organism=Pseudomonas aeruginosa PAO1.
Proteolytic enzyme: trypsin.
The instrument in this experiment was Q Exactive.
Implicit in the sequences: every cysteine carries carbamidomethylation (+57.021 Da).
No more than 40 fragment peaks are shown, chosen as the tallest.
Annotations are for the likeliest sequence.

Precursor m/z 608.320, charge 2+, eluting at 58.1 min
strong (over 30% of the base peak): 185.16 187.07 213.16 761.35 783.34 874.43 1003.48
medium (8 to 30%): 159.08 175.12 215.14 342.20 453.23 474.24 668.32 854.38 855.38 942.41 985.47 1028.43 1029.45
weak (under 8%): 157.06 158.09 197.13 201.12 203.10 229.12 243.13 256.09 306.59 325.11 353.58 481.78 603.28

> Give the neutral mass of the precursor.
It comes to 1214.625 Da, via (m/z − 1.00728) × 2.

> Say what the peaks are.
y1-NH3 158.09 | int(GT) 159.08 | y1 175.12 | a2 185.16 | int(VE-CO) 201.12 | b2 213.16 | int(EL-CO) 215.14 | int(VE) 229.12 | int(EL) 243.13 | b3 342.20 | y4 474.24 | y5 603.28 | y7 761.35 | y8 874.43 | y9-H2O 985.47 | y9 1003.48

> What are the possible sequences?
LVELGTEQGNR
Probability correct: 99%

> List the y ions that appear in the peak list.
y1, y4, y5, y7, y8 and y9.

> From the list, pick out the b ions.
b2 and b3.

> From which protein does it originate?
Probable heat shock protein (Hsp90 family) (PA1068, Q9I4Q6), residues 475 to 485.

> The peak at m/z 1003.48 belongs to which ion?
The peak at m/z 1003.48 is the ion y9, which here means the last 9 residues (ELGTEQGNR), charge 1+.